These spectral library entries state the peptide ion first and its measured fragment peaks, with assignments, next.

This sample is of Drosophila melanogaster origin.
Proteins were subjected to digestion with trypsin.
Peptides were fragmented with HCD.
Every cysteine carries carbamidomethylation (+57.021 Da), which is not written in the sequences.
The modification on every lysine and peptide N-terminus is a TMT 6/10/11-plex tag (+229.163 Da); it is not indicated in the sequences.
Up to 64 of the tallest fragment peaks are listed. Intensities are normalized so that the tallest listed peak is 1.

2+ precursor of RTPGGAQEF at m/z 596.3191
120.081 0.73 = imm F
166.087 0.66 = y_1
173.150 0.12
212.103 0.11 = PGG internal
230.171 0.71 = intact tag
231.113 0.22
258.109 0.09
270.179 0.09
277.119 0.45 = y_2-18
303.223 0.10
312.688 0.11 = b_4-17^2+
331.218 0.33
341.199 0.15 = b_5-17^2+
344.250 0.18
349.712 0.13 = b_5^2+
369.245 0.12
371.233 0.62
376.276 0.21
385.231 0.18 = b_6^2+
386.273 0.18 = b_1
393.744 0.47
405.178 0.11 = y_3-18
413.249 0.10
435.263 1.00
444.303 0.23
447.314 0.13
449.260 0.58 = b_7^2+
459.325 0.11 = a_2
470.294 0.31 = b_2-17
491.270 0.14
499.784 0.52
513.782 0.26 = b_8^2+
514.274 0.13
515.340 0.17
522.787 0.53
548.362 0.18
587.808 0.12 = prec-17^2+
624.368 0.15 = b_4-17
644.384 0.21
677.406 0.14
681.390 0.64 = b_5-17
698.417 0.22 = b_5
705.320 0.11 = y_7
724.433 0.22
741.459 0.47 = a_6
745.430 0.13
748.442 0.23
752.427 0.41 = b_6-17
769.454 0.34 = b_6
786.480 0.12
861.527 0.14
869.519 0.29 = a_7
880.486 0.13 = b_7-17
897.512 0.16 = b_7
962.573 0.12
998.562 0.15
1033.509 0.17
1033.614 0.17
1034.507 0.28
1034.610 0.22
1036.518 0.10
1036.620 0.15
1037.516 0.17
1037.618 0.23
Certainty: 0.99

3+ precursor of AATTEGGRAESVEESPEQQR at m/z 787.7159
110.071 0.28
112.087 0.19 = imm R-17
115.087 0.19
136.076 0.24
147.113 0.42
158.093 0.21 = y_1-17
159.077 0.15
167.118 0.16
175.072 0.17
175.119 0.83 = y_1
185.092 0.16
226.083 0.27 = EGG-18 internal
227.103 0.20
227.855 0.16
230.170 1.00 = intact tag
234.145 0.26
240.098 0.25
243.109 0.17
244.093 0.26 = EGG internal
301.208 0.24 = b_1
307.144 0.17
340.113 0.15
347.229 0.16
354.142 0.23
355.162 0.20 = PEQ internal
394.176 0.44
431.237 0.26 = y_3
434.228 0.17
473.293 0.15 = b_3
574.342 0.15 = b_4
582.311 0.21
587.308 0.15 = b_10^2+
646.309 0.20
657.333 0.31 = y_5
662.334 0.38
702.471 0.30
703.385 0.27 = b_5
718.373 0.22
731.386 0.17
740.381 0.16
744.367 0.45 = y_6
744.882 0.16 = b_13^2+
760.405 0.15 = b_6
761.402 0.46
782.054 0.20 = prec-17^3+
795.904 0.20
804.376 0.38
809.401 0.25 = b_14^2+
809.902 0.38 = b_14^2+ 13C
830.393 0.37
844.413 0.21
852.922 0.18 = b_15^2+
853.421 0.30 = b_15^2+ 13C
873.408 0.22 = y_7
903.446 0.22
952.469 0.19
966.467 0.26
1002.452 0.31 = y_8
1031.482 0.23
1094.010 0.23
1102.518 0.89
1128.665 0.26
1188.552 0.32 = y_10
1389.632 0.20
Certainty: 0.90

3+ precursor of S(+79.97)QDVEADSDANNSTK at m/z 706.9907
110.072 0.13
136.076 0.66
141.066 0.07
147.113 0.55
159.077 0.13 = AD-28 internal
173.150 0.20
175.072 0.08 = DS-28 internal
175.119 0.09
185.056 0.11 = DS-18 internal
187.072 0.21 = AD internal
203.067 0.17 = DS internal
223.108 0.17
226.119 0.07
230.171 0.65 = intact tag
249.053 0.09
271.642 0.08
274.104 0.08 = ADS internal
298.104 0.13
299.192 0.08
300.083 0.14
310.177 0.30
356.168 0.14
359.214 0.16
371.121 0.09
376.277 0.61 = y_1
397.170 0.09 = b_1
397.209 0.26
427.251 0.14 = b_2-98
477.324 0.67 = y_2
487.273 0.16
528.336 0.08
542.279 0.37 = b_3-98
553.299 0.09
560.289 0.15
564.357 0.67 = y_3
613.353 0.09
616.315 0.23
640.256 0.81 = b_3
641.347 0.22 = b_4-98
661.373 0.15 = y_4-17
678.400 0.36 = y_4
711.329 0.20 = a_4
739.324 0.63 = b_4
742.395 0.08
745.358 0.18
770.390 0.32 = b_5-98
775.416 0.17 = y_5-17
788.401 0.14
792.443 0.23 = y_5
841.426 0.11 = b_6-98
846.454 0.10 = y_6-17
860.386 0.54
868.367 0.60 = b_5
917.407 1.00
939.404 0.16 = b_6
956.454 0.18 = b_7-98
974.464 0.08
988.481 0.29
1016.476 0.30
1054.428 0.11 = b_7
1075.515 0.08
1085.498 0.25
1103.508 0.23
1158.514 0.14 = b_9-98
Certainty: 0.99

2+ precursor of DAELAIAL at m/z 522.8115
100.743 0.02
102.055 0.03 = imm E
106.097 0.04
120.081 0.10
120.714 0.02
120.716 0.02
122.946 0.01
125.310 0.02
132.102 0.17 = y_1
136.076 0.10
138.576 0.02
157.134 0.07
160.715 0.04
162.279 0.01
165.055 0.06
176.160 0.02
181.693 0.02
182.081 0.04
185.129 0.03 = y_2-18
188.616 0.02
203.095 0.02
203.139 0.07 = y_2
212.027 0.02
224.473 0.02
230.170 0.14 = intact tag
247.107 0.02
248.181 0.05
257.153 0.02
273.213 0.02
301.970 0.03
315.259 0.05
331.217 0.02
335.320 0.02
343.254 0.06
345.196 0.14 = b_1
359.211 0.02
388.239 0.05 = a_2
416.234 0.12 = b_2
478.323 0.02
481.552 0.02
505.228 0.02
506.318 0.06
507.321 0.06
517.282 0.18 = a_3
545.277 1.00 = b_3
607.385 0.03
630.366 0.18 = a_4
634.377 0.03
635.381 0.03
658.361 0.57 = b_4
701.402 0.10 = a_5
729.398 0.23 = b_5
845.627 0.02
Certainty: 0.99